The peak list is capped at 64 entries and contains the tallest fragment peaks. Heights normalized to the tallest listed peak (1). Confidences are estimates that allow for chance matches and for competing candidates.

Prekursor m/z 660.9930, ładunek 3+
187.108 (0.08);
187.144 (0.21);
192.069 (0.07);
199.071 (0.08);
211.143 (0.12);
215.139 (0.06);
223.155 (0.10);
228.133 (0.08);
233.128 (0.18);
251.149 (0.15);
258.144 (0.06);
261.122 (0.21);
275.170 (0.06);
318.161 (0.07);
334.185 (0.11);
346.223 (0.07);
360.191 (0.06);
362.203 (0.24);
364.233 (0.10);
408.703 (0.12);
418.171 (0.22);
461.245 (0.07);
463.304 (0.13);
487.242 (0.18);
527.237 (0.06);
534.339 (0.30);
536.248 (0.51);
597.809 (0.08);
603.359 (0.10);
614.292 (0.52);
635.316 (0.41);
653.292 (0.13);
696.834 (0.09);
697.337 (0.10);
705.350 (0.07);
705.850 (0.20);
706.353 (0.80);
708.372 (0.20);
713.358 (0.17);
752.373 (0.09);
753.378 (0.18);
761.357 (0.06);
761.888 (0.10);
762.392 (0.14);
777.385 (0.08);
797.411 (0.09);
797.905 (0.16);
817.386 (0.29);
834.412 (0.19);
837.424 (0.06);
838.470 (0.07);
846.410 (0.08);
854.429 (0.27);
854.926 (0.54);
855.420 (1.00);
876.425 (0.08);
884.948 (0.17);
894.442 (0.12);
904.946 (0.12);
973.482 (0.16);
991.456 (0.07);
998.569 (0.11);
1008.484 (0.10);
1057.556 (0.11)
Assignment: HIIVAC(+71.04)EGNPYVPVHFD
Probability: 99%
Mods: propionamide on C6
Molecular formula: C91H133N23O25S
Monoisotopic mass: 1979.9564 Da
Mass error: +0.4 ppm
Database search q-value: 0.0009
Precursor neutral mass: 1979.957 Da
Cleavage: one end was not made by the enzyme
Matched peaks: 418.171 y3; 614.292 y5; 713.358 y6; 876.425 y7; 973.482 y8; 487.242 y8^2; 251.149 b2; 364.233 b3; 463.304 b4; 534.339 b5; 837.424 b7; 894.442 b8; 1008.484 b9; 346.223 b3-H2O; 991.456 b9-NH3; 223.155 a2; 334.185 int. PVH; 360.191 int. PYV

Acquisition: Sample source (organism): Mus musculus. Sample conditions: strain: NIH-3T3; material: fibroblast cells; treatment: retroviral transduction of ARHGAP36-LAP; time: 24 hours after transduction; medium: DMEM with 10% calf serum; extract: LAP tandem affinity purification (anti-GFP and S-protein beads), on-bead digest. Proteolysis: trypsin.